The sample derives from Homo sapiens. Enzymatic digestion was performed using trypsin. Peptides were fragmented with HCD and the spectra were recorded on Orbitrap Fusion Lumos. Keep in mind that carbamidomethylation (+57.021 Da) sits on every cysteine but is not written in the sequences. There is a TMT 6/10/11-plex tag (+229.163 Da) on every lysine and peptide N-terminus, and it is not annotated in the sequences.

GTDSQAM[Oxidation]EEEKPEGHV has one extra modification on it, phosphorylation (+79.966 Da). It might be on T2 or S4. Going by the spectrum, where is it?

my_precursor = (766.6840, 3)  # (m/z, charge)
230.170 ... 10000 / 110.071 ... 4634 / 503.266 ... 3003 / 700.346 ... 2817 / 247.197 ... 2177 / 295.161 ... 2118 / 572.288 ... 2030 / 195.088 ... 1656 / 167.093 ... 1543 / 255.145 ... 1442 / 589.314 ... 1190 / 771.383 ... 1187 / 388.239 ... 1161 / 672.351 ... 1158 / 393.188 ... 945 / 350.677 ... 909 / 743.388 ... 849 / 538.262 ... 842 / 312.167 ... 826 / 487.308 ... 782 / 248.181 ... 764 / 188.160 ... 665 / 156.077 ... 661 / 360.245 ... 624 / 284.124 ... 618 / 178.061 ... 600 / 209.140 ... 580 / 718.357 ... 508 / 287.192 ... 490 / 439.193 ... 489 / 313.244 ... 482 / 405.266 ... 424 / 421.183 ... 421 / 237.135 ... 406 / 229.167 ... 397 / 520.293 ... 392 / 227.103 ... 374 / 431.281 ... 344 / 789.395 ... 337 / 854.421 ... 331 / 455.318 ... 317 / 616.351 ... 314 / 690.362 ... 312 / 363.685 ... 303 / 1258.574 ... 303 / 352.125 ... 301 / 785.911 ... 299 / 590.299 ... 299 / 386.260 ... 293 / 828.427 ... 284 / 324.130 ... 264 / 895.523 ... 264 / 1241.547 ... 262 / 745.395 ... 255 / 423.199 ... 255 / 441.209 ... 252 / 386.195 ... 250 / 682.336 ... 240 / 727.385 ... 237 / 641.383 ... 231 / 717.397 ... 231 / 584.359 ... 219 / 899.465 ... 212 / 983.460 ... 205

The residue carrying it is S4: GTDS[Phospho]QAM[Oxidation]EEEKPEGHV. Evidence: b2 at 388.239 and b3 at 503.266. Fits S4. Does not fit T2.

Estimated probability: 99%
Fragment annotation: 110.07 immonium H, 230.17 tag ion, 237.14 y2-H2O, 255.15 y2, 284.12 PEG internal, 287.19 b1, 312.17 y3, 324.13 EGH internal, 360.25 a2, 388.24 b2, 421.18 PEGH internal, 423.20 y4-H2O, 441.21 y4, 503.27 b3, 538.26 y5, 572.29 b4-H3PO4, 584.36 EKP internal, 616.35 EEK internal, 641.38 KPEG internal, 700.35 b5-H3PO4, 745.40 EEEK internal, 771.38 b6-H3PO4, 895.52 y6